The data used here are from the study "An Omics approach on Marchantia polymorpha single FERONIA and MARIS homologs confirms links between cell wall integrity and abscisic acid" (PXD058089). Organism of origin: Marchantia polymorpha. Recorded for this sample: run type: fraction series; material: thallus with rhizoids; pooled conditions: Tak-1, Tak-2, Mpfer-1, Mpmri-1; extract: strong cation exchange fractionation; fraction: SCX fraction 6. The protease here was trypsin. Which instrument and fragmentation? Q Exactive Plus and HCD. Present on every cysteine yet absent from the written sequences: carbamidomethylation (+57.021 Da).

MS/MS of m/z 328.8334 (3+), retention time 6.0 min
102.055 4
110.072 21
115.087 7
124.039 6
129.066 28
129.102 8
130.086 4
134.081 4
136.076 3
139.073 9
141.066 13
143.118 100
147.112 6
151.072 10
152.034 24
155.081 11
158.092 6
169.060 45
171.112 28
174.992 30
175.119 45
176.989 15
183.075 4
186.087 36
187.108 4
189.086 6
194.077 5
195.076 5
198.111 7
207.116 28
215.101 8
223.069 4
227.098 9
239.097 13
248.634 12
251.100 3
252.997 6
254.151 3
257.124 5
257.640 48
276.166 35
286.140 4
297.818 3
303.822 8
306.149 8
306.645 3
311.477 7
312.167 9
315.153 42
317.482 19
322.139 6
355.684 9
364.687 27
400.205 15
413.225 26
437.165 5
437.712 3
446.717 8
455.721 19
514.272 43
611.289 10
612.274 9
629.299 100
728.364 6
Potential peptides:
* GQAVDTHTR: 99%
Modified residues: none; Chemical formula: C39H65N15O15; Backbone bonds with an ion: 7 of 8; Neutral mass: 983.478 Da; Order taken from the database: G1-Q2
Labelled peaks: [(143.12, "internal AV-CO"), (629.30, "y5"), (257.64, "y4++"), (175.12, "y1"), (169.06, "b2-NH3"), (514.27, "y4"), (315.15, "y5++"), (186.09, "b2"), (276.17, "y2"), (207.12, "y3++"), (171.11, "internal AV"), (364.69, "y6++"), (413.23, "y3"), (110.07, "H immonium"), (455.72, "y8-NH3++"), (400.21, "y7++"), (248.63, "y4-H2O++"), (611.29, "y5-H2O"), (612.27, "y5-NH3"), (355.68, "y6-H2O++"), (306.15, "y5-H2O++"), (215.10, "internal VD"), (198.11, "y3-H2O++"), (158.09, "a2"), (728.36, "y6"), (257.12, "b3"), (286.14, "internal AVD"), (187.11, "internal VD-CO")]